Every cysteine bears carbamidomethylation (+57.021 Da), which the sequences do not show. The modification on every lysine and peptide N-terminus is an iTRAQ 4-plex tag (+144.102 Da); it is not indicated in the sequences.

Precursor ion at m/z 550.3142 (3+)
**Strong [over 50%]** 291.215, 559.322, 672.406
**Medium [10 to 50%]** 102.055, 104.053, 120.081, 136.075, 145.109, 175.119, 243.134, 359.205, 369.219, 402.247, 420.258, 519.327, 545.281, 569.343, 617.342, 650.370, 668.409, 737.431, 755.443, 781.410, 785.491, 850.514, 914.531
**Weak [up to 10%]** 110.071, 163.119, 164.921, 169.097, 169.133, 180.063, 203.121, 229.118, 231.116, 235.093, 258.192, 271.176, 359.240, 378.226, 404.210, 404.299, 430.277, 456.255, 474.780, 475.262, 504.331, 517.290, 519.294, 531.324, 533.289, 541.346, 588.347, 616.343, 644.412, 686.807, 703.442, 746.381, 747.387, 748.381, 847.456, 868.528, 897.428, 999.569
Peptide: VDPLVSLMMVEK - 99%
PTMs: only the fixed ones; Molecular formula: C68[13C]6H129N15[15N]2O20S2; Calculated monoisotopic mass: 1647.9183 Da; Intensity explained: 48%; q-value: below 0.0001; Protein's organism: Mus musculus; Neutral mass: 1647.921 Da; Order not shown by the fragments: V1-D2
Marked peaks: 102.055 -> immonium E | 104.053 -> immonium M | 145.109 -> whole tag | 203.121 -> MV-CO internal | 229.118 -> VE internal | 231.116 -> MV internal | 291.215 -> y1 | 359.205 -> b2 | 402.247 -> y2-H2O | 420.258 -> y2 | 456.255 -> b3 | 519.327 -> y3 | 541.346 -> a4 | 569.343 -> b4 | 650.370 -> y4 | 668.409 -> b5 | 737.431 -> b6-H2O | 755.443 -> b6 | 781.410 -> y5 | 850.514 -> b7-H2O | 868.528 -> b7 | 999.569 -> b8

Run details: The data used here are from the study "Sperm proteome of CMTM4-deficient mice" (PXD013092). The origin of the sample is Mus musculus. The sample: material: sperm; itraq mix: Cmtm4 knockout and wild type. The peptides come from proteins digested with trypsin. Analysis was carried out on Q Exactive.